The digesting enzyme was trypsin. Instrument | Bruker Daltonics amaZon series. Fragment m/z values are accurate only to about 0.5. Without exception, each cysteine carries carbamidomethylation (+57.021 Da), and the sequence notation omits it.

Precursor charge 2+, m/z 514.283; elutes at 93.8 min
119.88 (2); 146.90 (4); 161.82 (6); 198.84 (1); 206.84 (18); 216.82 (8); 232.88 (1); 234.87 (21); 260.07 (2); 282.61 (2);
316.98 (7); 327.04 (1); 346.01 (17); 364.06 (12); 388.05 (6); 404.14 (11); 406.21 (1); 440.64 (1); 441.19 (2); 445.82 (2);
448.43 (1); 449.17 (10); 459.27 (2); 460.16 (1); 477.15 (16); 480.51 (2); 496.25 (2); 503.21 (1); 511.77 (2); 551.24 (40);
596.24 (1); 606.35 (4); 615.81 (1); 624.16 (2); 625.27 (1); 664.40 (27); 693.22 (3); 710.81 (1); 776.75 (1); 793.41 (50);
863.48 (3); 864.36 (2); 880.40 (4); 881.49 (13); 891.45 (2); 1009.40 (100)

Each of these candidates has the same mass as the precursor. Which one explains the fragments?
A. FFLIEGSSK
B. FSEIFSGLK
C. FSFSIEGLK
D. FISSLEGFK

FSEIFSGLK, candidate B. Count of matched b and y ions: 4 for A, 14 for B, 9 for C and 5 for D.

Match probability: 99%
Interpreted peaks:
m/z 793.41: y7
m/z 551.24: y5
m/z 664.40: y6
m/z 234.87: b2
m/z 346.01: b3-H2O
m/z 477.15: b4
m/z 881.49: b8
m/z 364.06: b3
m/z 404.14: y4
m/z 449.17: a4
m/z 146.90: y1
m/z 880.40: y8
m/z 606.35: b5-H2O
m/z 693.22: b6-H2O
m/z 624.16: b5
m/z 260.07: y2
m/z 625.27: b5 isotope